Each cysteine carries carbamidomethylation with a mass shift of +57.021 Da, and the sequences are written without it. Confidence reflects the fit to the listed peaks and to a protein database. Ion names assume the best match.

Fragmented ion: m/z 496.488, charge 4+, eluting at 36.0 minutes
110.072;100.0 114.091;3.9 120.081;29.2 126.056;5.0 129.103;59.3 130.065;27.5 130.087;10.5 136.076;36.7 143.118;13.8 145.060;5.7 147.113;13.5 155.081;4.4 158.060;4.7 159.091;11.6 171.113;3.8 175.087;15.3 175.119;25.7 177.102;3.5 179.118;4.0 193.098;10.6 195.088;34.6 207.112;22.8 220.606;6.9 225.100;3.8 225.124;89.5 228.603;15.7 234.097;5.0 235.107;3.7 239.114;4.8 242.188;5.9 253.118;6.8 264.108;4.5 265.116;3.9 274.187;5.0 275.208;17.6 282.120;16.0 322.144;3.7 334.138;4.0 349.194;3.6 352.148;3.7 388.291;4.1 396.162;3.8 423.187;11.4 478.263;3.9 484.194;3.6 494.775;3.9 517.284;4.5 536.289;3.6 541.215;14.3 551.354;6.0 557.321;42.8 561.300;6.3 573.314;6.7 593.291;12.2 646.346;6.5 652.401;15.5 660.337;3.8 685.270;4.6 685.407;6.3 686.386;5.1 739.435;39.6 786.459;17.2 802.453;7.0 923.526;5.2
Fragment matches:
110.072	immonium H
159.091	immonium W
175.119	y1
195.088	b2
264.108	b3-H2O
274.187	y2
282.120	b3
334.138	b7-H2O^2
484.194	b4
541.215	b5
557.321	y4
561.300	y9-CH4SO^2
593.291	y9^2
685.270	b7
685.407	y5
786.459	y6
923.526	y7
Top candidate: HGSW[+15.9949]GSGLDM[+15.9949]HTKPWVR
Estimated confidence: high
Also possible: n/a
Explained intensity: 35%
Taxon: Homo sapiens
Measured neutral mass: 1981.923 Da

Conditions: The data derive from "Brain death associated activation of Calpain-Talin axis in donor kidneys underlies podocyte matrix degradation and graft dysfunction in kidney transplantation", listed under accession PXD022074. The sample analysed here came from Homo sapiens. Experimental condition: run type: fraction series; material: kidney cortex biopsy, pooled; fraction: gel slice 14. Proteins were proteolysed with trypsin. The instrument in this experiment was Q Exactive HF.